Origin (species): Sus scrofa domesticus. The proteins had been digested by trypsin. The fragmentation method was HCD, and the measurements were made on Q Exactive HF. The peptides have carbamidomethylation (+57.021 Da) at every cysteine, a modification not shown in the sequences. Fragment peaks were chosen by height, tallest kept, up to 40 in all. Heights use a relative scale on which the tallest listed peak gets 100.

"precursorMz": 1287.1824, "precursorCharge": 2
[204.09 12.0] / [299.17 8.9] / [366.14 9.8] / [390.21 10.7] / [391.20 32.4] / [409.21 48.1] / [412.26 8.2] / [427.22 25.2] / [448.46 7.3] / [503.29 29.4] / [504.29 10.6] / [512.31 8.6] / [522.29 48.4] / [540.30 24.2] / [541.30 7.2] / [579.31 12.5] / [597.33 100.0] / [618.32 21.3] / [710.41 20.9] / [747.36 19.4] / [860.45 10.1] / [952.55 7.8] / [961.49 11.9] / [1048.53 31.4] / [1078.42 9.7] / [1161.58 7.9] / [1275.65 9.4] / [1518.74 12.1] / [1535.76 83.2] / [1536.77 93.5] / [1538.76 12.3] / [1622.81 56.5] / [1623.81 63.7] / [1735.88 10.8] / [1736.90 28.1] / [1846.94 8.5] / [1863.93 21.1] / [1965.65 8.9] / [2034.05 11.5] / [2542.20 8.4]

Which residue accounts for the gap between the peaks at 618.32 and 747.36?
A gap of 129.04 fits glutamate (E), residue mass 129.04.

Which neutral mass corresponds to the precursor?
A neutral mass of 2572.350 Da follows from (m/z − 1.00728) × 2.

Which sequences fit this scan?
(-17.03)-QLTTLGIQLSPYNLSTLEDLNTR
Reliability: 0.99

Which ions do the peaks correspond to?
{"internal GIQ": 299.17, "y3": 390.21, "internal YNL": 391.20, "b4-H2O": 409.21, "internal LGIQ": 412.26, "b4": 427.22, "y4": 503.29, "a5": 512.31, "b5-H2O": 522.29, "b5": 540.30, "b6-H2O": 579.31, "b6": 597.33, "y5": 618.32, "b7": 710.41, "y6": 747.36, "y7": 860.45, "y8": 961.49, "y9": 1048.53, "y11": 1275.65, "y13-NH3": 1518.74, "y13": 1535.76, "y13 13C": 1536.77, "y14": 1622.81, "y14 13C": 1623.81, "y15": 1735.88, "y16-NH3": 1846.94, "y16": 1863.93, "y18": 2034.05}

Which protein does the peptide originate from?
Dystrophin (DMD, Q5GN48), residues 2990 to 3012; the same sequence is also encoded elsewhere (other genes: 4).